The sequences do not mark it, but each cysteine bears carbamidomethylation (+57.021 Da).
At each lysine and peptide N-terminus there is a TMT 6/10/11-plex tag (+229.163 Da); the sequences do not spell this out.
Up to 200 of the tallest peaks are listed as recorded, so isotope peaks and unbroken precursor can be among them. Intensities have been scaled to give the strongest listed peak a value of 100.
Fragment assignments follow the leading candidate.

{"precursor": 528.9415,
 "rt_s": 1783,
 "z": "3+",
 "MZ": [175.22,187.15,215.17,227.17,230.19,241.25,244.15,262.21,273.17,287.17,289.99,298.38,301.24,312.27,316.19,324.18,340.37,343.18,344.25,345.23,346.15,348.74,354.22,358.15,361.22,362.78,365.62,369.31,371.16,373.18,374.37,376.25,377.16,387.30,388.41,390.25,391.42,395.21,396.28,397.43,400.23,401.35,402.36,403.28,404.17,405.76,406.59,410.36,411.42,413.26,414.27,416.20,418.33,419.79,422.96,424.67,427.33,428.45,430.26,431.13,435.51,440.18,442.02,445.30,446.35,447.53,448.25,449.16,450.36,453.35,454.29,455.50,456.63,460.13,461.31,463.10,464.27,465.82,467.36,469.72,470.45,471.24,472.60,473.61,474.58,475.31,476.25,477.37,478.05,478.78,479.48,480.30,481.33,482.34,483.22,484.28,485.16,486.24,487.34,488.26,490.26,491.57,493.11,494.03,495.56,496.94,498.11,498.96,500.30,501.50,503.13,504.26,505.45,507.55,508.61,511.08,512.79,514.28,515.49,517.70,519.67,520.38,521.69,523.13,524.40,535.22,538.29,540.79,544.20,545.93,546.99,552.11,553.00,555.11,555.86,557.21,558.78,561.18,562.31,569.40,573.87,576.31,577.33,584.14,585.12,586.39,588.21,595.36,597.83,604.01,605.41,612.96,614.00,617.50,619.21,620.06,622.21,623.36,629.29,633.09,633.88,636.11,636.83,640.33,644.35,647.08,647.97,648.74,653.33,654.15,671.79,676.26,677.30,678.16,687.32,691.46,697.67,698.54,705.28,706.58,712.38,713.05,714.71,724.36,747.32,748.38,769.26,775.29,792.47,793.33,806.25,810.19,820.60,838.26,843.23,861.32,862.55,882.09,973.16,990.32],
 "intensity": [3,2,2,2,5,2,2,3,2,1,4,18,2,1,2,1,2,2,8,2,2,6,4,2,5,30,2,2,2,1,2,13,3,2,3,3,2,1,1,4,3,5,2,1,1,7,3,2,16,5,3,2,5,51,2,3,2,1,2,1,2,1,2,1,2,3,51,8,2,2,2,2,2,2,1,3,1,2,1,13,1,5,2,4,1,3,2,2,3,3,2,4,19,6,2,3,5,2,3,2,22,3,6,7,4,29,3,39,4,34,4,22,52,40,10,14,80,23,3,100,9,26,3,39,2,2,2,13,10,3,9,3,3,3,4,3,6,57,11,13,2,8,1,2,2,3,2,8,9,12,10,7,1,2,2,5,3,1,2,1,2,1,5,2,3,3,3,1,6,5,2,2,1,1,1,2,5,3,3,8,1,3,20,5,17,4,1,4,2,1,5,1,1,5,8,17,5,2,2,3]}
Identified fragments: y3 +VSR (361.22), y4 +S (448.25), y5 +L (561.18), y6 +W (747.32), y7 +N (861.32), y8 +E (990.32), b1 +N (344.25), b2 +H (481.33), b3++ +N (298.38), b4 +E (724.36), b4++ (362.78), b5 +N (838.26), b5++ (419.79), b6++ +W (512.79), b7++ +L (569.40), p-H2O+++ (523.13), y4 iso1 (449.16), b2 iso1 (482.34), y5 iso1 (562.31), y6 iso1 (748.38)
Rank 1: NHNENWLSVSR (99%)
Mods: only the fixed ones | Precursor mass error: +1.2 ppm | Explained intensity: 32% | Bonds covered: 8 of 10 | Source protein: Rho GTPase-activating protein 35 (ARHGAP35, Q9NRY4) | Position in protein: 287-297 | Species: Homo sapiens | Neutral mass: 1583.803 Da | Stretches of unproven order: V9-R11

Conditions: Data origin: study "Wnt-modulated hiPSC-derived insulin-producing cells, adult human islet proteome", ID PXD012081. The sample was taken from Homo sapiens. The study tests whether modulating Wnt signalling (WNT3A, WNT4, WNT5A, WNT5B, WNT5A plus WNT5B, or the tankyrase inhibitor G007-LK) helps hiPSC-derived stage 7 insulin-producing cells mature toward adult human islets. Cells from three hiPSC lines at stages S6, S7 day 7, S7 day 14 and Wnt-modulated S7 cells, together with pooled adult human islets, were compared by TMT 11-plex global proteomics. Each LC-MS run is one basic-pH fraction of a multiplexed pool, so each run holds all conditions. Recorded for this sample: run type: fraction series; material: hiPSC-derived pancreatic endocrine cells and adult pancreatic islets (mixed in TMT pool); extract: basic pH reversed-phase peptide fraction. The proteins had been digested by trypsin. Instrument used: Orbitrap Fusion. Fragmentation used: CID. Low-resolution MS/MS; allow 0.5 m/z on fragment masses.